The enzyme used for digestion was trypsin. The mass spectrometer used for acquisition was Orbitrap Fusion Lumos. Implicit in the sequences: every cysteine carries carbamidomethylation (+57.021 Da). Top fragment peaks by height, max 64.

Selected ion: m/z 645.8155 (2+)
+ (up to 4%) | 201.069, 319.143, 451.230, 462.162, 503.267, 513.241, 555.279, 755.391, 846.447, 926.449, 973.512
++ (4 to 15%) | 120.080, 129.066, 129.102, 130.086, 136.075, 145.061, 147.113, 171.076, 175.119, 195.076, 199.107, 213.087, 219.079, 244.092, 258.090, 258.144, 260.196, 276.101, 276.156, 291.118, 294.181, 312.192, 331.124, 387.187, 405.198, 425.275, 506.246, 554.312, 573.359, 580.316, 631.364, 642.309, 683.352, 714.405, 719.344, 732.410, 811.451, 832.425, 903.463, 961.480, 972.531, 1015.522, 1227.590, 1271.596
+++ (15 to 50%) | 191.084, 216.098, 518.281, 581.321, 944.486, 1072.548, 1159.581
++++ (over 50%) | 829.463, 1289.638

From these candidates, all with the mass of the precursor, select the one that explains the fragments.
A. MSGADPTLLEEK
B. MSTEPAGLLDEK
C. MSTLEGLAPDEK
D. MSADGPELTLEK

A = MSGADPTLLEEK.

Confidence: 99%
Peak annotations:
ion	m/z
int(GA)	129.07
y1-H2O	129.10
y1-NH3	130.09
int(SG)	145.06
y1	147.11
a2	191.08
int(PT)	199.11
b2-H2O	201.07
int(DP)	213.09
int(SGA)	216.10
b2	219.08
int(GAD)	244.09
b3-H2O	258.09
y2-H2O	258.14
b3	276.10
y2	276.16
int(PTL-H2O)	294.18
int(PTL)	312.19
int(SGAD)	331.12
y3-H2O	387.19
y3	405.20
int(PTLL)	425.28
b5	462.16
y4	518.28
y5	631.36
y6-H2O	714.41
y6	732.41
y7-H2O	811.45
y7	829.46
y8	944.49
y9	1015.52
y10	1072.55
y11	1159.58